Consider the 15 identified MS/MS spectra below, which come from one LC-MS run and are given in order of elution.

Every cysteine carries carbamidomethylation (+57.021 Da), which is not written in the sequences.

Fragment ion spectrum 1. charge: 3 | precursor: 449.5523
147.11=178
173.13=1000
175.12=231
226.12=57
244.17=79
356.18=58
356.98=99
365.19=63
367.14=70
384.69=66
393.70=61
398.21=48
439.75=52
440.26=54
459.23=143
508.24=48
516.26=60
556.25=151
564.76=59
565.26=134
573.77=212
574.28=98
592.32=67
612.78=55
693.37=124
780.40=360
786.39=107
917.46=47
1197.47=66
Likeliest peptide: SLDNHSENFKR
Probability correct: 0.99
Alternative assignments: n/a
Modified residues: none
Intensity explained: 63%
Bonds covered: 6 of 10
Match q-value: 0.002
Neutral mass: 1345.635 Da
Ions assigned:
173.13 → a2
175.12 → y1
367.14 → DNH internal
459.23 → y7++
516.26 → y8++
564.76 → y9-H2O++
565.26 → y9-NH3++
573.77 → y9++
693.37 → y5
780.40 → y6
917.46 → y7

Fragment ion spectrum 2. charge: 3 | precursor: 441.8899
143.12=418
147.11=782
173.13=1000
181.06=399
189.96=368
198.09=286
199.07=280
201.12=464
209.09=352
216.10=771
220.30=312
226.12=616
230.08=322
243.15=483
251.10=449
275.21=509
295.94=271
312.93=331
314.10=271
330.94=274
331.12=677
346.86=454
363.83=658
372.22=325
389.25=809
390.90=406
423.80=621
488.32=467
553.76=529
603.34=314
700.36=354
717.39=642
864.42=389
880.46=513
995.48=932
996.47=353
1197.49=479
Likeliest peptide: LSQDYNDVNKK
Probability correct: 0.99
Alternative assignments: n/a
Modified residues: none
Intensity explained: 55%
Bonds covered: 9 of 10
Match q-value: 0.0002
Neutral mass: 1322.648 Da
Ions assigned:
147.11 → y1
173.13 → a2
201.12 → b2
216.10 → SQ internal
230.08 → ND internal
243.15 → NK internal
275.21 → y2
331.12 → SQD internal
372.22 → y3-NH3
389.25 → y3
488.32 → y4
553.76 → y9-NH3++
603.34 → y5
700.36 → y6-NH3
717.39 → y6
880.46 → y7
995.48 → y8

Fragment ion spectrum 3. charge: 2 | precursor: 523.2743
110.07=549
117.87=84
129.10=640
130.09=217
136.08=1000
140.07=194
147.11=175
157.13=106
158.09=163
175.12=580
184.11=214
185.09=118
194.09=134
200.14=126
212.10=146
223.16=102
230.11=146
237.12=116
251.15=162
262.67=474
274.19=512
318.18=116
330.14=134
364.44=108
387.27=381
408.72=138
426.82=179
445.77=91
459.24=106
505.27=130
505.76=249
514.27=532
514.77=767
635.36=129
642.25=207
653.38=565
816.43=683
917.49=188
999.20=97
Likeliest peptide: QTYEHIVR
Probability correct: 0.99
Alternative assignments: n/a
Modified residues: none
Intensity explained: 71%
Bonds covered: 7 of 7
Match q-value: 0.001
Neutral mass: 1044.534 Da
Ions assigned:
110.07 → immonium H
136.08 → immonium Y
158.09 → y1-NH3
175.12 → y1
212.10 → b2-H2O
223.16 → HI-CO internal
230.11 → b2
251.15 → HI internal
262.67 → y4++
274.19 → y2
318.18 → y5-H2O++
330.14 → b5++
387.27 → y3
408.72 → y6++
514.27 → precursor-H2O++
514.77 → precursor-NH3++
635.36 → y5-H2O
642.25 → b5-NH3
653.38 → y5
816.43 → y6
917.49 → y7

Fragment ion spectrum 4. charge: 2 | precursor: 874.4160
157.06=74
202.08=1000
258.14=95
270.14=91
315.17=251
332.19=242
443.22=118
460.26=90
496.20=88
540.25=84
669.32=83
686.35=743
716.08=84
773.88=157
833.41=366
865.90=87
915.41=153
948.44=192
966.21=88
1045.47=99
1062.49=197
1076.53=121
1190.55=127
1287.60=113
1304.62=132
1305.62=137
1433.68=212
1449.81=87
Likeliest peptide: SNIENNKDFPEQGQK
Probability correct: 0.99
Alternative assignments: n/a
Modified residues: none
Intensity explained: 88%
Bonds covered: 9 of 14
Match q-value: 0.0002
Neutral mass: 1746.817 Da
Ions assigned:
202.08 → b2
258.14 → y2-NH3
315.17 → b3
332.19 → y3
443.22 → y4-NH3
460.26 → y4
540.25 → b5-H2O
669.32 → y6-NH3
686.35 → y6
773.88 → y13++
833.41 → y7
865.90 → precursor-NH3++
915.41 → b8
948.44 → y8
1045.47 → b9-NH3
1062.49 → b9
1076.53 → y9
1287.60 → y11-NH3
1304.62 → y11
1305.62 → y11 isotope
1433.68 → y12

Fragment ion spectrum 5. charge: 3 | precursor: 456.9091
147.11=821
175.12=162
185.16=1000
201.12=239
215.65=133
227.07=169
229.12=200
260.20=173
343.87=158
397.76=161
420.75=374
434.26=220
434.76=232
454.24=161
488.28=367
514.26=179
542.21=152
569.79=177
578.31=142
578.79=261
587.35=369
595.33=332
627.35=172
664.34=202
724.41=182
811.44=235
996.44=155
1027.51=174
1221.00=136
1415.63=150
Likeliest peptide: IVEDTSHVNNIK
Probability correct: 0.99
Alternative assignments: n/a
Modified residues: none
Intensity explained: 55%
Bonds covered: 8 of 11
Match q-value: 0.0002
Neutral mass: 1367.705 Da
Ions assigned:
147.11 → y1
185.16 → a2
201.12 → VE-CO internal
229.12 → VE internal
260.20 → y2
488.28 → y4
514.26 → y9++
578.79 → y10++
587.35 → y5
724.41 → y6
811.44 → y7
1027.51 → y9

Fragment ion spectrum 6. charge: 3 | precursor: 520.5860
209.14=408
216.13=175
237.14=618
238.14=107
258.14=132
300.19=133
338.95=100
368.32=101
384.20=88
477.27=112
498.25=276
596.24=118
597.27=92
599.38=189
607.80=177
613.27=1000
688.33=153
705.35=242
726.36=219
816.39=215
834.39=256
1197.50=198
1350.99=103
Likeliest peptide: HVFNDLENNDSKK
Probability correct: 0.99
Alternative assignments: n/a
Modified residues: none
Intensity explained: 72%
Bonds covered: 7 of 12
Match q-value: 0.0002
Neutral mass: 1558.736 Da
Ions assigned:
209.14 → a2
216.13 → SK internal
237.14 → b2
384.20 → b3
477.27 → y4
498.25 → b4
613.27 → b5
688.33 → y6-NH3
705.35 → y6
726.36 → b6
816.39 → y7-H2O
834.39 → y7

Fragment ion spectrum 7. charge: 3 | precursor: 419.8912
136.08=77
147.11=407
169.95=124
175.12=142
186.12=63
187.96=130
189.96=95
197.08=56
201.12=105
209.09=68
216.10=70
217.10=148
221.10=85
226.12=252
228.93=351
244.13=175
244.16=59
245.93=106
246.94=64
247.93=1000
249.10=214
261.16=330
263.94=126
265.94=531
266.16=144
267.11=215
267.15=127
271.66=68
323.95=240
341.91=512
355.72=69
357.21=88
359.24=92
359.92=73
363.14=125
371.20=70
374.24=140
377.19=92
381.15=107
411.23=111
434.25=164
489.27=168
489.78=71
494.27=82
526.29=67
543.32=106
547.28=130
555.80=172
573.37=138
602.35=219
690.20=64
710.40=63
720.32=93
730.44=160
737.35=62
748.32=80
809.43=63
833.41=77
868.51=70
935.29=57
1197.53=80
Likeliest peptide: FNEHKIDINK
Probability correct: 0.99
Alternative assignments: n/a
Modified residues: none
Intensity explained: 27%
Bonds covered: 8 of 9
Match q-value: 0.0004
Neutral mass: 1256.652 Da
Ions assigned:
147.11 → y1
244.13 → y2-NH3
261.16 → y2
357.21 → y3-NH3
363.14 → NEH-H2O internal
374.24 → y3
381.15 → NEH internal
434.25 → y7++
489.27 → y4
494.27 → HKID internal
547.28 → b9-H2O++
555.80 → y9++
602.35 → y5
730.44 → y6

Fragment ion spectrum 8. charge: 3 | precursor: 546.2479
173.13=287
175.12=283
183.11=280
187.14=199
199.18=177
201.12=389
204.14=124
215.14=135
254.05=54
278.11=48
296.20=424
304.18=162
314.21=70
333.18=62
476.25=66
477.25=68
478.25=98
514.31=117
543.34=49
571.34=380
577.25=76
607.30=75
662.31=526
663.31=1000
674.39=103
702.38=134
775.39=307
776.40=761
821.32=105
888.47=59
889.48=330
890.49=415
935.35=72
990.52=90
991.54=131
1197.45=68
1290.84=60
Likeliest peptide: RFPLGMNDEDEEGK
Probability correct: 0.99
Alternative assignments: n/a
Modified residues: none
Intensity explained: 16%
Bonds covered: 8 of 13
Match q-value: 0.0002
Neutral mass: 1635.722 Da
Ions assigned:
204.14 → y2
304.18 → b2
333.18 → y3
514.31 → b4
543.34 → a5
571.34 → b5
577.25 → y5
702.38 → b6
821.32 → y7
935.35 → y8

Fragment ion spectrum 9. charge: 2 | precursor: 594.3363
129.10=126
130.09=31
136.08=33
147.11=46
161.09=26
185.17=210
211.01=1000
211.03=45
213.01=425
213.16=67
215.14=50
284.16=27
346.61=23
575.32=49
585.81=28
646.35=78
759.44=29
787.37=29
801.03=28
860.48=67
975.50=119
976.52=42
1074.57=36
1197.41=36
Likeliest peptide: IVDTIANSLNK
Probability correct: 0.99
Alternative assignments: n/a
Modified residues: none
Intensity explained: 32%
Bonds covered: 7 of 10
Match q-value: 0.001
Neutral mass: 1186.658 Da
Ions assigned:
129.10 → y1-H2O
130.09 → y1-NH3
147.11 → y1
185.17 → a2
213.16 → b2
575.32 → y5
646.35 → y6
759.44 → y7
860.48 → y8
975.50 → y9
1074.57 → y10

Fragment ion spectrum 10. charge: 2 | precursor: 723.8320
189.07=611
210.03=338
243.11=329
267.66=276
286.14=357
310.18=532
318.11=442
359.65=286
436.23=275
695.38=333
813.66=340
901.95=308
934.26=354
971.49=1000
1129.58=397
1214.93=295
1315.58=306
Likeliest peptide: MGESAFESANIYK
Probability correct: 0.90
Alternative assignments: n/a
Modified residues: none
Intensity explained: 43%
Bonds covered: 5 of 12
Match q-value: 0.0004
Neutral mass: 1445.649 Da
Ions assigned:
189.07 → b2
310.18 → y2
318.11 → b3
695.38 → y6
971.49 → y8

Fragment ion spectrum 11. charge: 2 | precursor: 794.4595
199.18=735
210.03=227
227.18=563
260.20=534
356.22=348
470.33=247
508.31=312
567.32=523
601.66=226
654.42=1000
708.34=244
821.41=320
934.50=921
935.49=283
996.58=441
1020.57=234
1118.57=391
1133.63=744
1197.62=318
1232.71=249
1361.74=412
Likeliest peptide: IIEVHDNIPSPIIK
Probability correct: 0.99
Alternative assignments: n/a
Modified residues: none
Intensity explained: 84%
Bonds covered: 8 of 13
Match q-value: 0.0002
Neutral mass: 1586.904 Da
Ions assigned:
199.18 → a2
227.18 → b2
260.20 → y2
356.22 → b3
470.33 → y4
567.32 → y10++
654.42 → y6
821.41 → b7
934.50 → b8
996.58 → y9
1118.57 → b10
1133.63 → y10
1197.62 → b11-H2O
1232.71 → y11
1361.74 → y12

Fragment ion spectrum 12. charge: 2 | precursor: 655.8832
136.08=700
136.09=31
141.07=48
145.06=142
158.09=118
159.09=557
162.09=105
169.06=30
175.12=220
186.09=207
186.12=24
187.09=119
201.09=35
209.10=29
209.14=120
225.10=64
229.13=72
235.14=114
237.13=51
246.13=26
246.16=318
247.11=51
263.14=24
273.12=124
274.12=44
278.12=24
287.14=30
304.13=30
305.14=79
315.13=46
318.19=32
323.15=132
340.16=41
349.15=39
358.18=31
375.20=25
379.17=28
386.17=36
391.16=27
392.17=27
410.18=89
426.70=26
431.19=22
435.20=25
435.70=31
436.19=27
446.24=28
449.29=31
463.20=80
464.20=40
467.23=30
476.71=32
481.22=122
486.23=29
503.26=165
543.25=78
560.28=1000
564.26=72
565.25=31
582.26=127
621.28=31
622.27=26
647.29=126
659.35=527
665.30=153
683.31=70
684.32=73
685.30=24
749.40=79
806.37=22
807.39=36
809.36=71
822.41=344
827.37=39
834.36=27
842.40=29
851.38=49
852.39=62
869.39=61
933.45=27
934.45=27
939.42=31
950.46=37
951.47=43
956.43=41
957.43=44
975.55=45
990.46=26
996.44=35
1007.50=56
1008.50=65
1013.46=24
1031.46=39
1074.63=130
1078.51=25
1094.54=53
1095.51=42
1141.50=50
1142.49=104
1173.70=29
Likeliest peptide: HVVLIPSIYNR
Probability correct: 0.99
Alternative assignments: n/a
Modified residues: none
Intensity explained: 18%
Bonds covered: 6 of 10
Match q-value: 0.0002
Neutral mass: 1309.752 Da
Ions assigned:
136.08 → immonium Y
158.09 → y1-NH3
175.12 → y1
209.14 → a2
237.13 → b2
318.19 → b3-H2O
375.20 → y6++
435.20 → y3-NH3
449.29 → b4
749.40 → y6
975.55 → y8
1074.63 → y9
1173.70 → y10

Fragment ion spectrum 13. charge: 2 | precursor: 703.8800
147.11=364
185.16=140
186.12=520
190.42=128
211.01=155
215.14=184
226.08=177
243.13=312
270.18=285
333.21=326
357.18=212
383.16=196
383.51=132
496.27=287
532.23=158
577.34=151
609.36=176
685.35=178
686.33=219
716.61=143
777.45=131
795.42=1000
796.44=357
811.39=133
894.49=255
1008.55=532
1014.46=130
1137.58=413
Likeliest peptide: GVIENVGEIYSVK
Probability correct: 0.99
Alternative assignments: n/a
Modified residues: none
Intensity explained: 59%
Bonds covered: 8 of 12
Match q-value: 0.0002
Neutral mass: 1405.745 Da
Ions assigned:
147.11 → y1
215.14 → IE-CO internal
243.13 → IE internal
270.18 → b3
333.21 → y3
357.18 → IEN internal
496.27 → y4
609.36 → y5
795.42 → y7
894.49 → y8
1008.55 → y9
1137.58 → y10

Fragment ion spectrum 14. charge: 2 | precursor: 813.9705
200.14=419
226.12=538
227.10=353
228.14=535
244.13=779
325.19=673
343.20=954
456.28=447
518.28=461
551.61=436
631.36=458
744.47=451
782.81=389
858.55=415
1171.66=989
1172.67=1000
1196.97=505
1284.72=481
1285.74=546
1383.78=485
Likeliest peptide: DKVIGQEIIIEEIK
Probability correct: 0.90
Alternative assignments: n/a
Modified residues: none
Intensity explained: 58%
Bonds covered: 5 of 13
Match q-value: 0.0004
Neutral mass: 1625.926 Da
Ions assigned:
226.12 → b2-H2O
227.10 → b2-NH3
244.13 → b2
325.19 → b3-H2O
343.20 → b3
456.28 → b4
518.28 → y4
631.36 → y5
1171.66 → y10
1284.72 → y11
1383.78 → y12

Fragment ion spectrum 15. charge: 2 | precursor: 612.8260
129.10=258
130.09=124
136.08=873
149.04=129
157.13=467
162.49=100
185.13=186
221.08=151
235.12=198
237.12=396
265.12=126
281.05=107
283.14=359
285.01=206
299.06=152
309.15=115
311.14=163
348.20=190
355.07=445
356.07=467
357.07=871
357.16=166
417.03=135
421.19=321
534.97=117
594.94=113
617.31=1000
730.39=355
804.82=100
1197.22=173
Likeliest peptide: AIYFLPVCNK
Probability correct: 0.99
Alternative assignments: n/a
Modified residues: only the fixed ones
Intensity explained: 53%
Bonds covered: 5 of 9
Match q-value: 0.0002
Neutral mass: 1223.637 Da
Ions assigned:
129.10 → y1-H2O
130.09 → y1-NH3
136.08 → immonium Y
157.13 → a2
185.13 → b2
283.14 → YF-CO internal
309.15 → y5++
311.14 → YF internal
348.20 → b3
357.16 → PVC internal
421.19 → y3
617.31 → y5
730.39 → y6

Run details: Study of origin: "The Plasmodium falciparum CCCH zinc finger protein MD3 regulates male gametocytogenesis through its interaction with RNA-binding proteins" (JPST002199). The sample: organism: Plasmodium falciparum. The digesting enzyme was trypsin. Fragmentation technique: HCD.